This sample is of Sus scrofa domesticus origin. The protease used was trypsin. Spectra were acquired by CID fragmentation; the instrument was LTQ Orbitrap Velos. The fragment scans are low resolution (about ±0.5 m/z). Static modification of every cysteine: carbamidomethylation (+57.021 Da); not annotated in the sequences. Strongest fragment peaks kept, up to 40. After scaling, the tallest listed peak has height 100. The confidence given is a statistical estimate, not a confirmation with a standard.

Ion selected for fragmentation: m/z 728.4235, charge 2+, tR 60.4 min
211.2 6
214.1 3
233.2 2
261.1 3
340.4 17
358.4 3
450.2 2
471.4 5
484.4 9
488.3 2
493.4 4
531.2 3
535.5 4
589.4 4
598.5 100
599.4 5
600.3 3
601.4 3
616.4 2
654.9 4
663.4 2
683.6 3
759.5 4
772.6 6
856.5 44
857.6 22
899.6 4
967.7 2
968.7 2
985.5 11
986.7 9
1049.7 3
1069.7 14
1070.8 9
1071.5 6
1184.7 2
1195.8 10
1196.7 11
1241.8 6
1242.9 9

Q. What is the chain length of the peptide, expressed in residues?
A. It contains 12 residues.

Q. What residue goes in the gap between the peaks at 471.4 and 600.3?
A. The two peaks differ by 128.9; this matches glutamate (E), residue mass 129.0.

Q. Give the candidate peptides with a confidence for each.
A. FLPLEPWQIGKK (0.98)

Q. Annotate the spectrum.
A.
m/z 233.2: a2
m/z 261.1: b2
m/z 340.4: b3-H2O
m/z 358.4: b3
m/z 471.4: b4
m/z 484.4: y8-H2O 2+
m/z 493.4: y8 2+
m/z 589.4: y10-H2O 2+
m/z 598.5: y10 2+
m/z 600.3: b5
m/z 654.9: y11 2+
m/z 759.5: y6
m/z 856.5: y7
m/z 857.6: y7 isotope
m/z 967.7: y8-H2O
m/z 968.7: y8-NH3
m/z 985.5: y8
m/z 1195.8: y10

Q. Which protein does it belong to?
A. D-dopachrome decarboxylase (DDT, A0A8W4FG18), residues 100 to 111.

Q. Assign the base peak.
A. The peak at m/z 598.5 is assigned to y10 2+, which represents the last 10 residues (PLEPWQIGKK), charge 2+.

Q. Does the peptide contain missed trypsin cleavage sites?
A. No cut occurred after K11, so the count is 1.

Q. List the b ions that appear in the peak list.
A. b2, b3, b4 and b5.